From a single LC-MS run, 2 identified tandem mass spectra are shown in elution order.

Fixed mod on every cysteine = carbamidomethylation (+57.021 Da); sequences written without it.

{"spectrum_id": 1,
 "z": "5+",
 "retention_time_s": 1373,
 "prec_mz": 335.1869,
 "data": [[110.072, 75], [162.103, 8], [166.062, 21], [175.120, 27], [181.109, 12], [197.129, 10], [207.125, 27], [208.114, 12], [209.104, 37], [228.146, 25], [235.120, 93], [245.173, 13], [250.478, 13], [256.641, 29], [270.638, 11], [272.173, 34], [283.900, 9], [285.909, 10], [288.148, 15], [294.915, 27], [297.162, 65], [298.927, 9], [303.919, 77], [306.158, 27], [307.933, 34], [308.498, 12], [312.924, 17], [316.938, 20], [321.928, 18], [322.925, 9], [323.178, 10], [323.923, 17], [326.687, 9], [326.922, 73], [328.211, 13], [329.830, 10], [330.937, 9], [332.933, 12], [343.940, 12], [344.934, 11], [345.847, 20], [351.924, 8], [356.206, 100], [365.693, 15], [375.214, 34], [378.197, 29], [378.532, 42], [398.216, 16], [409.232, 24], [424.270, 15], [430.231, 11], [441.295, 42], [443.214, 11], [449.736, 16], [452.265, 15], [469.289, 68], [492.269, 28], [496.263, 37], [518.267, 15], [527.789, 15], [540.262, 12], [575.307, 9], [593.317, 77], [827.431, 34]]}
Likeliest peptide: RAQLAPHAPHPSHPR, 99%
Explained intensity: 57% | Taxon: Homo sapiens | Order taken from the database: R1-A2
Fragment matches:
110.072: Imm-H
175.120: y_1
181.109: internal HA-CO
207.125: internal PH-CO
209.104: internal HA
228.146: b_2
235.120: internal PH
272.173: y_2
297.162: y_5++
306.158: internal APH
328.211: a_3
345.847: y_9+++
356.206: b_3
365.693: y_6++
378.197: y_10+++
409.232: y_3
441.295: a_4
443.214: internal HAPH
449.736: y_8++
452.265: b_4-NH3
469.289: b_4
496.263: y_4
518.267: y_9++
575.307: y_5-H2O
593.317: y_5
827.431: y_7

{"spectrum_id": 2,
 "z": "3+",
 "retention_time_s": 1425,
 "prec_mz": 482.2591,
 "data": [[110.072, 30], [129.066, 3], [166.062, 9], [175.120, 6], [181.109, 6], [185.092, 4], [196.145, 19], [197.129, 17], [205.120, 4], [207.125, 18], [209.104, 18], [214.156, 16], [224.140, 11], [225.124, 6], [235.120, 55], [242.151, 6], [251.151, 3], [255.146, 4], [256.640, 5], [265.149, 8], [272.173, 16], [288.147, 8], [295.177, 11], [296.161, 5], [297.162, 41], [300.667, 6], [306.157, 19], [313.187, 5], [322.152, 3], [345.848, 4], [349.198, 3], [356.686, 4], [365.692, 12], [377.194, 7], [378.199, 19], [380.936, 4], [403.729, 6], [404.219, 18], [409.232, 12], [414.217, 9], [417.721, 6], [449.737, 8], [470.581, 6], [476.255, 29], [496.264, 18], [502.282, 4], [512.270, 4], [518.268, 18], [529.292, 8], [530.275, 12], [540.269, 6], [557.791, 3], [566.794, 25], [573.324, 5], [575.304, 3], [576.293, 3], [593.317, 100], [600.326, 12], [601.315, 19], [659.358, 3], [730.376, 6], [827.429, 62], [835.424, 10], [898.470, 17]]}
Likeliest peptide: QLAPHAPHPSHPR, 99%
Explained intensity: 86% | Taxon: Homo sapiens | Order taken from the database: Q1-L2
Fragment matches:
110.072: Imm-H
175.120: y_1
181.109: internal HA-CO
185.092: internal PS
205.120: y_3++
207.125: internal PH-CO
209.104: internal HA
214.156: a_2
224.140: b_2-H2O
225.124: b_2-NH3
235.120: internal PH
242.151: b_2
255.146: y_2-NH3
265.149: b_5-H2O++
272.173: y_2
295.177: b_3-H2O
296.161: b_3-NH3
297.162: y_5++
300.667: b_6-H2O++
306.157: internal APH
313.187: b_3
322.152: internal HPS
349.198: b_7-H2O++
356.686: y_6-H2O++
365.692: y_6++
377.194: internal APHA
378.199: y_10+++
409.232: y_3
414.217: y_7++
417.721: b_8-H2O++
449.737: y_8++
476.255: precursor-H2O+++
496.264: y_4
518.268: y_9++
529.292: b_5-H2O
530.275: b_5-NH3
540.269: internal PHAPH
557.791: y_10-H2O++
566.794: y_10++
575.304: y_5-H2O
576.293: y_5-NH3
593.317: y_5
600.326: b_6-H2O
601.315: b_6-NH3
730.376: y_6
827.429: y_7
835.424: b_8-NH3
898.470: y_8

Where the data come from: Sample organism: Homo sapiens. The data were collected using HCD fragmentation.